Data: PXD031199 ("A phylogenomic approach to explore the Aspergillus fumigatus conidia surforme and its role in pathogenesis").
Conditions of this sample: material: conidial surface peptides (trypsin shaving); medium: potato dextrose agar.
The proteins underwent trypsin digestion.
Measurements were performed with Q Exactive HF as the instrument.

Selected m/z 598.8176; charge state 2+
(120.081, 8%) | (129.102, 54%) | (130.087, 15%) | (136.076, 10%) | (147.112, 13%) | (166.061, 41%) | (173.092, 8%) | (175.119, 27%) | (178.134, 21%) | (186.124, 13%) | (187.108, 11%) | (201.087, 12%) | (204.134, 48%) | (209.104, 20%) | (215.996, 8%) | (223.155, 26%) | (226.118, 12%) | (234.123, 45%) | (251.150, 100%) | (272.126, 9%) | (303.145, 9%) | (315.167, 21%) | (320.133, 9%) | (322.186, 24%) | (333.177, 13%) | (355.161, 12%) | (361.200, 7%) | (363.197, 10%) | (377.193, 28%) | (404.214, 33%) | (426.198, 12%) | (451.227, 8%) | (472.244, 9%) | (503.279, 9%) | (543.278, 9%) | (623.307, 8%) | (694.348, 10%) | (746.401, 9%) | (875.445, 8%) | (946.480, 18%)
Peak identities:
y1-18	129.102
y1-17	130.087
y1	147.112
int(AT)	173.092
y2-18	186.124
y2-17	187.108
int(AE)	201.087
y2	204.134
int(HA)	209.104
a2	223.155
b2	251.150
int(AEA)	272.126
y3-18	315.167
b3	322.186
y3	333.177
y4	404.214
b4	451.227
y5	503.279
b6	623.307
b7	694.348
y8	746.401
y9	875.445
y10	946.480
Call: LHAEATAVAEGK
Posterior probability: 0.99
Modifications: none
Formula: C51H85N15O18
Monoisotopic mass: 1195.6197 Da
Error: +0.8 ppm
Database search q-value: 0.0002
Order taken from the database: L1-H2, A5-T6